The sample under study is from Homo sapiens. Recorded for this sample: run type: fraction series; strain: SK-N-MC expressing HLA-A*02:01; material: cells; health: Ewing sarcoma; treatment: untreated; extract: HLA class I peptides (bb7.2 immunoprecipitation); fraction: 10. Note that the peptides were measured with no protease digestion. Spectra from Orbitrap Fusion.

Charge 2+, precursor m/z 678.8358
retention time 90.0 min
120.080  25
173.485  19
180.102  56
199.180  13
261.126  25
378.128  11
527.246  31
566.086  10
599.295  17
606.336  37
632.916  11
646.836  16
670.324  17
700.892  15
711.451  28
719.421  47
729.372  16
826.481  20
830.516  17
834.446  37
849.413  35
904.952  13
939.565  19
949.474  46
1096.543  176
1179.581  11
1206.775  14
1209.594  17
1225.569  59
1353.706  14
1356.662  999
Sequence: IM[+15.9949]FDDIGRNFL (very high)
Chemical formula: C61H93N15O18S
Error: +2.0 ppm
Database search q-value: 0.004
Source protein: Ubiquitin-like domain-containing CTD phosphatase 1 (UBLCP1, Q8WVY7)
Species: Homo sapiens
Stretches of unproven order: I1-M2, G7-F10
Peak annotations: 606.336 is y5, 719.421 is y6, 834.446 is y7, 949.474 is y8, 1096.543 is y9, 261.126 is b2, 1225.569 is b10, 1179.581 is y10-CH4SO, 646.836 is precursor-CH4SO^2+, 670.324 is precursor-NH3^2+, 1356.662 is precursor, 378.128 is int. FDD, 120.080 is immonium F